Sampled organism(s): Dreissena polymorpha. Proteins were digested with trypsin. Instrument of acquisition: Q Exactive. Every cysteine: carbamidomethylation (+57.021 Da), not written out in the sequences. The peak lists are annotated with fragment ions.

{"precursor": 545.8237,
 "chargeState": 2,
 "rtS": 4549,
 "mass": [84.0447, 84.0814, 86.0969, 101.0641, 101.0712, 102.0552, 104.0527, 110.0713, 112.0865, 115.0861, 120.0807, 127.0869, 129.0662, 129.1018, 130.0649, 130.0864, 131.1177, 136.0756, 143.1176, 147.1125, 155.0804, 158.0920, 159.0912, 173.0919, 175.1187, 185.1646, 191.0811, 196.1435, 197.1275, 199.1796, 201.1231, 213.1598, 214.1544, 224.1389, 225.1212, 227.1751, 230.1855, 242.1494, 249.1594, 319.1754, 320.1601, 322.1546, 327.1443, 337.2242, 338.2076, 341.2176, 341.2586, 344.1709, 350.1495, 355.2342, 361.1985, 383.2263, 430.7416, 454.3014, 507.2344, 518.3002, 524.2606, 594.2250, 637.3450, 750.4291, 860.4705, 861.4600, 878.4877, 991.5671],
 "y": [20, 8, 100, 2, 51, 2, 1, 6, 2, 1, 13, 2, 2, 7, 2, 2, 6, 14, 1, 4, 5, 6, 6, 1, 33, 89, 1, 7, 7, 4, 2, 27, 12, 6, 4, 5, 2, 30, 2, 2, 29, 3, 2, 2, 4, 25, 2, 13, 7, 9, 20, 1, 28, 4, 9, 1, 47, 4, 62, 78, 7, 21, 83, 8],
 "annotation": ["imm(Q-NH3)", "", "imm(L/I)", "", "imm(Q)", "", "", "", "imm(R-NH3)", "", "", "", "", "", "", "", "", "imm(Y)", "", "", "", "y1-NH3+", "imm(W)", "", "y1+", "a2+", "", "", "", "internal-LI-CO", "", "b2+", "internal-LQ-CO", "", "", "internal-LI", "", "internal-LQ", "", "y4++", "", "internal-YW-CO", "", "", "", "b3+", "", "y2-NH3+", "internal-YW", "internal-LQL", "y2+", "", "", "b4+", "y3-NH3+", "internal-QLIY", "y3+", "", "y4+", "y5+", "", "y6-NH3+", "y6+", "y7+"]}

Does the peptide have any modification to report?
None.

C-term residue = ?
R (arginine).

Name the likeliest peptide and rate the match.
VLQLIYWR, 0.99